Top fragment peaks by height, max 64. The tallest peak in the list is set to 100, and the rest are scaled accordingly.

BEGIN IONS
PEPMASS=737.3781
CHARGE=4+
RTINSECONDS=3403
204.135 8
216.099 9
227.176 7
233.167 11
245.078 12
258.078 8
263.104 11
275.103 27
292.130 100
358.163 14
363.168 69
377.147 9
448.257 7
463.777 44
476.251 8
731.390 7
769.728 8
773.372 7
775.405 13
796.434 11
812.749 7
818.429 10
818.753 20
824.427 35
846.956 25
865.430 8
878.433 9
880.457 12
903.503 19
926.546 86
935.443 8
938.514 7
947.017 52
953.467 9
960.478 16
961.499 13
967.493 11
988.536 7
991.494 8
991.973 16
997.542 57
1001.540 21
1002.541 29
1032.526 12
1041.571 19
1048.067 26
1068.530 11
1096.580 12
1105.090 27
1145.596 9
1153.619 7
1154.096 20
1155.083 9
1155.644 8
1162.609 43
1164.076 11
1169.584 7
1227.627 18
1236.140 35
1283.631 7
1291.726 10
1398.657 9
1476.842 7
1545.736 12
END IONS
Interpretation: YQAIFDNTTSLTDK[Carbamidomethyl]HLDPIRENLGK - 75% or YQAIFDNTTSLTDKH[Carbamidomethyl]LDPIRENLGK - 10%
Protein: Receptor-interacting serine/threonine-protein kinase 1 (RIPK1, Q13546)
Species: Homo sapiens
Observed mass: 2945.483 Da
Assigned peaks under the best match: 204.135 y2; 216.099 int. NT; 263.104 int. FD; 275.103 b2-NH3; 292.130 b2; 363.168 b3; 377.147 int. FDN; 448.257 a4; 463.777 y8(2+); 476.251 b4; 775.405 y20(3+); 796.434 y13(2+); 824.427 y21(3+); 846.956 y14(2+); 903.503 y15(2+); 926.546 y8; 935.443 b8-H2O; 938.514 y16-NH3(2+); 947.017 y16(2+); 953.467 b16(2+); 988.536 y17-H2O(2+); 997.542 y17(2+); 1041.571 y9; 1048.067 y18(2+); 1096.580 y19-NH3(2+); 1105.090 y19(2+); 1154.096 y20-NH3(2+); 1162.609 y20(2+); 1227.627 y21-NH3(2+); 1236.140 y21(2+); 1291.726 y11; 1476.842 y12

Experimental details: Origin (species): Homo sapiens. Recorded for this sample: strain: HEK293T; material: cells; genotype: overexpression of Flag-tagged human RIPK1; treatment: anti-Flag pull-down of Flag-RIPK1; extract: anti-Flag immunoprecipitate, in-gel tryptic digest. Digested with trypsin. Instrument: Orbitrap Fusion, HCD.